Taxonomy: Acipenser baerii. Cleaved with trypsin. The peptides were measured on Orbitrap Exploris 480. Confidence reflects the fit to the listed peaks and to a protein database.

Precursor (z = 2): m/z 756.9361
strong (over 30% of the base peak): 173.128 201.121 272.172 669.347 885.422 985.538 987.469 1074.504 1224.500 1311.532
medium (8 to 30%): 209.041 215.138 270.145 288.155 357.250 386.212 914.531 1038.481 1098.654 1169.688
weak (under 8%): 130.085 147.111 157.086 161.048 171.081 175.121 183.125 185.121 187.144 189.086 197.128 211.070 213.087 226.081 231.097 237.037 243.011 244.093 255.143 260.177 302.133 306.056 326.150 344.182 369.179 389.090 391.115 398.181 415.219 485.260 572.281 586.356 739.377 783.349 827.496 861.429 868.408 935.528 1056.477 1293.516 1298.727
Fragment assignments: 147.111 (y1 +K) | 357.250 (y3 +PI) | 586.356 (y5 +TQ) | 827.496 (y7 +QL) | 914.531 (y8 +S) | 1098.654 (y10 +LA) | 1169.688 (y11 +A) | 1298.727 (y12 +Q[Deamidated]) | 215.138 (b2 +LT) | 344.182 (b3 +Q[Deamidated]) | 415.219 (b4 +A) | 130.085 (y1-NH3) | 197.128 (b2-H2O) | 669.347 (b7-NH3) | 187.144 (a2) | 302.133 (internal-TQ[Deamidated]A)
Putative peptide: LTQ[Deamidated]ALASQLTQPIK
Confidence: 99%
Mods: deamidation on Q3 | Theoretical neutral mass: 1511.8559 Da | Error: +1.1 ppm | Backbone bonds with an ion: 8 of 13 | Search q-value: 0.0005 | Order taken from the database: L1-T2, L5-A6, Q8-L9, T10-Q11, P12-I13